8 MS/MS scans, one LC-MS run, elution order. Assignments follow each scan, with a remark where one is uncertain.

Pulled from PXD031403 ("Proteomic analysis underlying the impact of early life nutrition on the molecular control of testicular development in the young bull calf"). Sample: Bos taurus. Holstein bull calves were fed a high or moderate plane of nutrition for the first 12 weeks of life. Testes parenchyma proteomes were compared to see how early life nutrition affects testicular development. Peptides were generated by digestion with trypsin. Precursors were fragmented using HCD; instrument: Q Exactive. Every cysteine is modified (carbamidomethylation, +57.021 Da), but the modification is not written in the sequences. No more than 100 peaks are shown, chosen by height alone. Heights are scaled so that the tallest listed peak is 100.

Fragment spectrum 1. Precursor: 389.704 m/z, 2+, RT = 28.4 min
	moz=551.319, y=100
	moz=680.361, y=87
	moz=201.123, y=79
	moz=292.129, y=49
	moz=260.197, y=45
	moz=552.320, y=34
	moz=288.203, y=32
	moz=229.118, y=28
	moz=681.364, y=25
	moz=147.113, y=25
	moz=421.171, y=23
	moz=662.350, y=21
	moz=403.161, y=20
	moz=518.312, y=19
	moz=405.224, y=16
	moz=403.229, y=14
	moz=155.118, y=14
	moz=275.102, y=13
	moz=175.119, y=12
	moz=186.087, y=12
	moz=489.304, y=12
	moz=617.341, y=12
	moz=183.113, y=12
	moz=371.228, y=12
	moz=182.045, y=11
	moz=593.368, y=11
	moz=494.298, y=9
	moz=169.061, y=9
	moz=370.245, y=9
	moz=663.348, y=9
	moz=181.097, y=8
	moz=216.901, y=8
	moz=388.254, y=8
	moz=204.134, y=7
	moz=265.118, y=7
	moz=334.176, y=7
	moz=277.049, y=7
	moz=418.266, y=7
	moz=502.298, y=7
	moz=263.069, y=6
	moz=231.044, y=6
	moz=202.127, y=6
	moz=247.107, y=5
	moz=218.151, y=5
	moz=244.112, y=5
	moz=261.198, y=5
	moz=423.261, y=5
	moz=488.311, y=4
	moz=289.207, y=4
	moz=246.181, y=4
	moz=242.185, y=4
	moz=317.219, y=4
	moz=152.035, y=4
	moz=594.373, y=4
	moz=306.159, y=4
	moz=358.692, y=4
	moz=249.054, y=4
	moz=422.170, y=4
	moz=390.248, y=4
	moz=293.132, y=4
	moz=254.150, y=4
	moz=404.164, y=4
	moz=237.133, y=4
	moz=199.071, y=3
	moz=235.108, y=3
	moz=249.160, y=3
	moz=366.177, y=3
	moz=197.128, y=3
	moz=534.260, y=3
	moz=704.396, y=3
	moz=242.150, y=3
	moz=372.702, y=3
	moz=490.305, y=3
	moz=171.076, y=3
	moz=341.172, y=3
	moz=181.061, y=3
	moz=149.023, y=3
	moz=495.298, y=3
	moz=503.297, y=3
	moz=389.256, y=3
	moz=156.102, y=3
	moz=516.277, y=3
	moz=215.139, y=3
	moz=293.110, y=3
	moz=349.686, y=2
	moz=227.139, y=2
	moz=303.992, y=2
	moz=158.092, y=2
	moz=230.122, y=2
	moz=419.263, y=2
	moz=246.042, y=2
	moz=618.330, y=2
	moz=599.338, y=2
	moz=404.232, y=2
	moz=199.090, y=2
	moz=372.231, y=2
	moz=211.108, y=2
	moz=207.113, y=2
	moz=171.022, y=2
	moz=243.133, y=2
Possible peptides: none found

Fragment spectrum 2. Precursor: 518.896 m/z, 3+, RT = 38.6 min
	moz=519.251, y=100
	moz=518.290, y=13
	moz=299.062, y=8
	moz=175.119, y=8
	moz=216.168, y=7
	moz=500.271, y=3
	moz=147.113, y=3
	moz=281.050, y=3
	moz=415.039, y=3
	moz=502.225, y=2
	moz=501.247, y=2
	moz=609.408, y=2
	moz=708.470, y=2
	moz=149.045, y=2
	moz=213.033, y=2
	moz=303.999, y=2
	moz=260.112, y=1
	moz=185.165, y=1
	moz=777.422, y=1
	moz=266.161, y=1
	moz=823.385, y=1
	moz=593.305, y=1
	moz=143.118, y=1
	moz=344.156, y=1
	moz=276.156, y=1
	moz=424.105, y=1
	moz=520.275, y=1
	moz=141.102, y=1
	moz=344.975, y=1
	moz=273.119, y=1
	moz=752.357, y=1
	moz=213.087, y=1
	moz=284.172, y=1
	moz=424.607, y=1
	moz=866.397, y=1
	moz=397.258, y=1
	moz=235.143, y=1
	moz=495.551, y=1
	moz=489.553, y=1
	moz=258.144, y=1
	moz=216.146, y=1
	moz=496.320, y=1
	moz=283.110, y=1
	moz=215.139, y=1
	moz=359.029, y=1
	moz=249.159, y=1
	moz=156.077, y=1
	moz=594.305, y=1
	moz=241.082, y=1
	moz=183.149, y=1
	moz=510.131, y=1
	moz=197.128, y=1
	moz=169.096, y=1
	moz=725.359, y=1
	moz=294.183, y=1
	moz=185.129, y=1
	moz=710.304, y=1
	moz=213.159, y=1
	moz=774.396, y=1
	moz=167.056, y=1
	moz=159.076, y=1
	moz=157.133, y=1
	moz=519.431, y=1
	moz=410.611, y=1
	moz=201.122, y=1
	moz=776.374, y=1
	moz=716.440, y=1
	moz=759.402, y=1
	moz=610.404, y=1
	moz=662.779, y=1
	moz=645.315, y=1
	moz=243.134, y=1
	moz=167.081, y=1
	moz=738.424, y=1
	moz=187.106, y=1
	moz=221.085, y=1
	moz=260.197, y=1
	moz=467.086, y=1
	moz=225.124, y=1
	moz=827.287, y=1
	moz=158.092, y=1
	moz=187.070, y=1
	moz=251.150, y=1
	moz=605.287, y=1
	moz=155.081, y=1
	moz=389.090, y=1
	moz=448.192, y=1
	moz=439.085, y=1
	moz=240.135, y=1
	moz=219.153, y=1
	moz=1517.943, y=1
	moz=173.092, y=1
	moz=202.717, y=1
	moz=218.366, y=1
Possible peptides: unassigned

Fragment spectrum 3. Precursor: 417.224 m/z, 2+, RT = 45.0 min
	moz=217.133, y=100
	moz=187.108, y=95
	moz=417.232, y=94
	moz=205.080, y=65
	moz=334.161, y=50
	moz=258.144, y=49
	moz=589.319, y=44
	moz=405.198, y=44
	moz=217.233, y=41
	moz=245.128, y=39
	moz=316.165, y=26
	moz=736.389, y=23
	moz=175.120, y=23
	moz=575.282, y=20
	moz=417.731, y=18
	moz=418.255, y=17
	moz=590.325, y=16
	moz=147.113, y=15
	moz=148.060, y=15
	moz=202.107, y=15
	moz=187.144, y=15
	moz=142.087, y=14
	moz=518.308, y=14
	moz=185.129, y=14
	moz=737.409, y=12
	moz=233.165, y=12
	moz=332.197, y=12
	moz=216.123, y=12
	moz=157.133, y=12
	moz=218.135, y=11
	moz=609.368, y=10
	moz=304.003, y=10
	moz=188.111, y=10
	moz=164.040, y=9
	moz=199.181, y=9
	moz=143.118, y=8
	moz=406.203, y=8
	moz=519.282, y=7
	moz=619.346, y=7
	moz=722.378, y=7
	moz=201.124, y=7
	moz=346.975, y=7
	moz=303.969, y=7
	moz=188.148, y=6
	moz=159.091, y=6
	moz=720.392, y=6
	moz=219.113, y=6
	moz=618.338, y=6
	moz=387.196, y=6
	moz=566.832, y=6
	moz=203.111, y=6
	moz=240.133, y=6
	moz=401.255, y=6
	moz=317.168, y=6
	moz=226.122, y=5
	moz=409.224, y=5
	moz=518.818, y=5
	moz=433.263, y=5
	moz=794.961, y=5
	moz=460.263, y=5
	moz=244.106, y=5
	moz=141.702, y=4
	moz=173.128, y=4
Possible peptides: none found

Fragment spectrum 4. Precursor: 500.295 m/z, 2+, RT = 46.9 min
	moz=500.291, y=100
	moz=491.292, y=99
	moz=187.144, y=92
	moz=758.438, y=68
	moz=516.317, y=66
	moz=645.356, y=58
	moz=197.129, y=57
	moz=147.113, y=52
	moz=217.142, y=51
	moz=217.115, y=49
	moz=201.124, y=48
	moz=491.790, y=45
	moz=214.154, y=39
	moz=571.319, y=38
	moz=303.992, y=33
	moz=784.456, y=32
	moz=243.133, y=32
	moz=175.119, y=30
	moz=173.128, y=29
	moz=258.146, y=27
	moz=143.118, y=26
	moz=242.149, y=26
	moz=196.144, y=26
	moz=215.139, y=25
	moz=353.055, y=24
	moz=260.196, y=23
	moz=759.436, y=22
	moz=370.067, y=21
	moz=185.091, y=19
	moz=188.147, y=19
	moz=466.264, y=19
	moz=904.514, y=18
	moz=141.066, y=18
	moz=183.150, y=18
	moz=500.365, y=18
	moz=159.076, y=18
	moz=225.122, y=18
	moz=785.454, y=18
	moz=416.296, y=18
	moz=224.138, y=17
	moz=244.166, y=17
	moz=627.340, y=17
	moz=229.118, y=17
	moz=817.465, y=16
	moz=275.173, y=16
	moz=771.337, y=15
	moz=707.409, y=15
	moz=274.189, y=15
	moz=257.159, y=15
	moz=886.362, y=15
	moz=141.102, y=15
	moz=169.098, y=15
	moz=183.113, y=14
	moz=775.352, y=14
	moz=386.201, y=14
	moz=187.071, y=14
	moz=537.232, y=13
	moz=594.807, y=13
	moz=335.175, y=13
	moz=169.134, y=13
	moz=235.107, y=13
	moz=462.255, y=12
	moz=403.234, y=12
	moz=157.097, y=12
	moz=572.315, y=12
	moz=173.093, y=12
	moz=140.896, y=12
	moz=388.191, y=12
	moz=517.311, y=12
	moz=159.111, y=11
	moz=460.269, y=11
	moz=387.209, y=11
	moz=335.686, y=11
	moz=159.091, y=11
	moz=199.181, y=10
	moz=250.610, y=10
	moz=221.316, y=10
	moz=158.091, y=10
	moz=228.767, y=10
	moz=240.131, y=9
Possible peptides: {"QLLELQQK": "95%"}
Mods: none
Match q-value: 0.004
Protein match: Pre-mRNA cleavage complex 2 protein Pcf11 (PCF11, F1MU45)
Assigned peaks: 147.113 (y1) | 214.154 (a2) | 224.138 (b2-H2O) | 225.122 (b2-NH3) | 242.149 (b2) | 257.159 (y2-H2O) | 258.146 (y2-NH3) | 275.173 (y2) | 386.201 (y3-NH3) | 403.234 (y3) | 466.264 (b4-H2O) | 491.292 (precursor-H2O++) | 491.790 (precursor-H2O++ isotope) | 516.317 (y4) | 627.340 (y5-H2O) | 645.356 (y5) | 707.409 (b6-H2O) | 758.438 (y6) | 759.436 (y6 isotope)

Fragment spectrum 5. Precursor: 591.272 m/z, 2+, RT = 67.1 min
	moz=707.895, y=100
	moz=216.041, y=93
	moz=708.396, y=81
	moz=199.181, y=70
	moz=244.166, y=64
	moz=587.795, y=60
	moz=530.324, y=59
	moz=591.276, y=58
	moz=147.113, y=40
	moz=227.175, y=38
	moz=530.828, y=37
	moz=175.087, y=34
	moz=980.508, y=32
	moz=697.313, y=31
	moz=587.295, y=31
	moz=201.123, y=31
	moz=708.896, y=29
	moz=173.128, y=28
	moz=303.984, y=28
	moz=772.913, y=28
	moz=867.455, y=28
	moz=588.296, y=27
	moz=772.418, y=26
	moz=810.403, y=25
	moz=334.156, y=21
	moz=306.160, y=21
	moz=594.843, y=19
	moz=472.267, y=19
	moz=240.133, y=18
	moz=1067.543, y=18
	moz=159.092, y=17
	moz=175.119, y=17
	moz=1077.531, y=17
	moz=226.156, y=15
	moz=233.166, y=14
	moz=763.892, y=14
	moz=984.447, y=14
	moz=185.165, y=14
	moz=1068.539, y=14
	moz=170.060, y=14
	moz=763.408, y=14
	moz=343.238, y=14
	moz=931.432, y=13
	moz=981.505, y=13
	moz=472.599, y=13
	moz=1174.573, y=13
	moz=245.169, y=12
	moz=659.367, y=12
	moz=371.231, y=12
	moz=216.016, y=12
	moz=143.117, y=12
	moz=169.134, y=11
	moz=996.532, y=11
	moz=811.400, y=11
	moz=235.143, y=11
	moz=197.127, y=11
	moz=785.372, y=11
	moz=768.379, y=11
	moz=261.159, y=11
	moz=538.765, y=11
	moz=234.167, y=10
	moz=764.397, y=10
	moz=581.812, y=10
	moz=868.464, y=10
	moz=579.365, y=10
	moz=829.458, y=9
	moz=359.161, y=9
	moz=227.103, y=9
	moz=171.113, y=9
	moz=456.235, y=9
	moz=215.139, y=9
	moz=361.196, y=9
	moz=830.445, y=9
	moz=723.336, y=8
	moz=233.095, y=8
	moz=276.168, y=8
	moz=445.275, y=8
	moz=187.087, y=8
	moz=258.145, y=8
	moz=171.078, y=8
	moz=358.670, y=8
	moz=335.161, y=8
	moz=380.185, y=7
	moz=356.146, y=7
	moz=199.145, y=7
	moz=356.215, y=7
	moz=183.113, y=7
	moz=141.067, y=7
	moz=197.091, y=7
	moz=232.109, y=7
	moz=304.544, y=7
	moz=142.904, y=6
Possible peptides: unidentified

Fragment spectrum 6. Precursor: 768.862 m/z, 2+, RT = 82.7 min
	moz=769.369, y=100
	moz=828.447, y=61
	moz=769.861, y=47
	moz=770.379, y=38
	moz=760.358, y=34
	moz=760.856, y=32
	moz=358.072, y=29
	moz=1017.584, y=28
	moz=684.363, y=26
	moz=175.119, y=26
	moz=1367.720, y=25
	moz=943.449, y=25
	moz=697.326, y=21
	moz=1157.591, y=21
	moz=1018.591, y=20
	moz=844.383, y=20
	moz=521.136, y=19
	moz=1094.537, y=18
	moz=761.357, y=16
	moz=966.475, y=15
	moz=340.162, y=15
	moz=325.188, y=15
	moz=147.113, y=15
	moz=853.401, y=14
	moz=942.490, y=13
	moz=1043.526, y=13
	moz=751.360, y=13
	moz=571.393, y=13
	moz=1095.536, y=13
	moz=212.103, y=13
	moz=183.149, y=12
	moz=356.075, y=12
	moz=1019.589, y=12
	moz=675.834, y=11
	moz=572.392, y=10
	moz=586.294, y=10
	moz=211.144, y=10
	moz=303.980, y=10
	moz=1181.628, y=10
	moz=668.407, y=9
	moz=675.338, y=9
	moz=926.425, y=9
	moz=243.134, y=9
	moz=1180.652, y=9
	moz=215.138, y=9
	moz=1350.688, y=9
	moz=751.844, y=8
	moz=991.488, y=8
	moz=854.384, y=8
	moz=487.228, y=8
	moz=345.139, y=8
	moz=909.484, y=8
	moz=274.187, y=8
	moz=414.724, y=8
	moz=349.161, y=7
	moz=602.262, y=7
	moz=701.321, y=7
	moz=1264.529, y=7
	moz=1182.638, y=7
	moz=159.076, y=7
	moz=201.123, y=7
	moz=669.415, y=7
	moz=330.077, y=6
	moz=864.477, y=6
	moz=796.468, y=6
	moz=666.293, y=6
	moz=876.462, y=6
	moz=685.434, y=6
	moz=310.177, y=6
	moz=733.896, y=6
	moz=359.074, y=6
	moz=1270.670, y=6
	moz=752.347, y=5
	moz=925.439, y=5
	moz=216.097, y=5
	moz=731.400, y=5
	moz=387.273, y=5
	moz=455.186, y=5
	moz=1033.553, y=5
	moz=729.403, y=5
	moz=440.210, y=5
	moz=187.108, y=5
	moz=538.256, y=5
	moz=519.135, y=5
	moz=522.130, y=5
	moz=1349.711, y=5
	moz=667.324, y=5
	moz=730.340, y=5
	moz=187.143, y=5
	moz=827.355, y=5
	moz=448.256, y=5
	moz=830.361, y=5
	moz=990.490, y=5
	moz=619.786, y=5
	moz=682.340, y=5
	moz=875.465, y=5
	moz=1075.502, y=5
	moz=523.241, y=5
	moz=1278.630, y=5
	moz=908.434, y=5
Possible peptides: no peptide assigned

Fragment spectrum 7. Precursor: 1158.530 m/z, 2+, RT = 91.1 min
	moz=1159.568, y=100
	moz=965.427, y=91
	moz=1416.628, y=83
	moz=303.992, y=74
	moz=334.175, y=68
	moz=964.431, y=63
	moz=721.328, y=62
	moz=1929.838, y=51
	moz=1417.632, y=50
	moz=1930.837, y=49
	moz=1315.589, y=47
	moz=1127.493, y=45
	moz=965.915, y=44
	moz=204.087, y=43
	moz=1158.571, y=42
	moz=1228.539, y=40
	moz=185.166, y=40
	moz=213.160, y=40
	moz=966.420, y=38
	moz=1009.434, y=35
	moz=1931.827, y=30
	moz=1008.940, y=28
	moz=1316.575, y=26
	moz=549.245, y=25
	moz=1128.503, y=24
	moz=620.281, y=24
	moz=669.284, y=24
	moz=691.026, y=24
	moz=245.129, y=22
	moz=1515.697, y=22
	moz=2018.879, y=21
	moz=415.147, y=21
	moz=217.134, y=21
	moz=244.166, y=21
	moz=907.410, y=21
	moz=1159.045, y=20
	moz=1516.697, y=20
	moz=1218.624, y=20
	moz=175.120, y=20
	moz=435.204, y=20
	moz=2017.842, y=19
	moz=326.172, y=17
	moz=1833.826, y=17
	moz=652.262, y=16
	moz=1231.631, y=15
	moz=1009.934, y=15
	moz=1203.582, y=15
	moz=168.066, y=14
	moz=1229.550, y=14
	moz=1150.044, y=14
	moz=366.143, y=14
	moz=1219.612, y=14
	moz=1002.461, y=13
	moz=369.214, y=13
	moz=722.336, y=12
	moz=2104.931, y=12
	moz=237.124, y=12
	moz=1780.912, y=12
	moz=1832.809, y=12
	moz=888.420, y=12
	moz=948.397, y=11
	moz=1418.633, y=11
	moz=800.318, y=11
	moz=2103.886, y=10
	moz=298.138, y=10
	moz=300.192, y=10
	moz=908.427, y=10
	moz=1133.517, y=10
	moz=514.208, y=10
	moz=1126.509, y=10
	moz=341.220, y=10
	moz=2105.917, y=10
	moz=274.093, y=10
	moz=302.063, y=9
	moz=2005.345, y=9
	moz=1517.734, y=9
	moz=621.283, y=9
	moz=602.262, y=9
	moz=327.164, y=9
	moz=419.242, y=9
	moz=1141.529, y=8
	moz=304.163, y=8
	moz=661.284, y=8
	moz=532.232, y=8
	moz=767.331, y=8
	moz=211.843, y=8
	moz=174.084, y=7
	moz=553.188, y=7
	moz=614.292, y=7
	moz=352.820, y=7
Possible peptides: none found

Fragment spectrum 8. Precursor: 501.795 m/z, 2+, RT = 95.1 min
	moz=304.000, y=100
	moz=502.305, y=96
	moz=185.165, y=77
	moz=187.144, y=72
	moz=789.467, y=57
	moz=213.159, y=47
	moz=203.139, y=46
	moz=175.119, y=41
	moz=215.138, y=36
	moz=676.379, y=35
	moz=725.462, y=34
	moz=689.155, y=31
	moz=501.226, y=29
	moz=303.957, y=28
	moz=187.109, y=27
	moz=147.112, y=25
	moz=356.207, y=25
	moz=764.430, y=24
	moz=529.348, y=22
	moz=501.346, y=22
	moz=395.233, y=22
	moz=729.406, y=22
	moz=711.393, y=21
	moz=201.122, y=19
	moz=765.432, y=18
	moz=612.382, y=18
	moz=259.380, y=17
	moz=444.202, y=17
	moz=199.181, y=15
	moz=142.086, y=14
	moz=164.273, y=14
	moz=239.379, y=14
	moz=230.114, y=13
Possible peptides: none found